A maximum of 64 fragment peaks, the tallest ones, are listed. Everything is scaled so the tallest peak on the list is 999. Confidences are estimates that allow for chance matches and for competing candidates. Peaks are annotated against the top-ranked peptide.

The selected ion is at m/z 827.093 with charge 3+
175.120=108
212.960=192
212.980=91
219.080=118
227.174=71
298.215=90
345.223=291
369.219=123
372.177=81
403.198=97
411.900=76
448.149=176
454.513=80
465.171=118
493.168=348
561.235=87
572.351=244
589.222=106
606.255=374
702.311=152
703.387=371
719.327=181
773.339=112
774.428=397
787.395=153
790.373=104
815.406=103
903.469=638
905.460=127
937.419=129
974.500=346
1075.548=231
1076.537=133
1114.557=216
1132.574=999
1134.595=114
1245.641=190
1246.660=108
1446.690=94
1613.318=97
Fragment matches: y1 = 175.120; y3 = 345.223; y5 = 572.351; y6 = 703.387; y7 = 774.428; y9 = 974.500; y10 = 1075.548; y11 = 1132.574; y12 = 1245.641; b4 = 493.168; b5 = 606.255; b6 = 719.327; b8 = 903.469; y11-H2O = 1114.557; y14-NH3 = 1446.690; b5-NH3 = 589.222; b6-NH3 = 702.311; b7-NH3 = 815.406; a4 = 465.171; int SM = 219.080; int LL = 227.174; int AISM = 403.198
Proposed sequence: IC[+47.9847]NNLLLAISMIGTAEAMNLGIR
Match confidence: 0.85
Lower-ranked matches: anything else - 0.15
Molecular formula: C104H183N29O34S3
Theoretical neutral mass: 2478.2644 Da
Share of listed intensity explained: 74%
Bonds covered: 13 of 22
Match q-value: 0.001
From protein: 3-hydroxyisobutyrate dehydrogenase, mitochondrial (HIBADH, Q2HJD7)
Protein positions: 210-232
Residues whose order the peaks leave open: I1-N4, L7-A8, I9-M11, A15-E16, N19-L20, G21-I22

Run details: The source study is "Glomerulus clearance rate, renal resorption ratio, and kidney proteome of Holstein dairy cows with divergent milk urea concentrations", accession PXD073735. The sample analysed here came from Bos taurus. Experimental condition: strain: German Holstein; material: kidney cortex and medulla; medium: total mixed ration, 15% crude protein. Protease for the digest: trypsin. Mass spectrometer used: Q Exactive HF.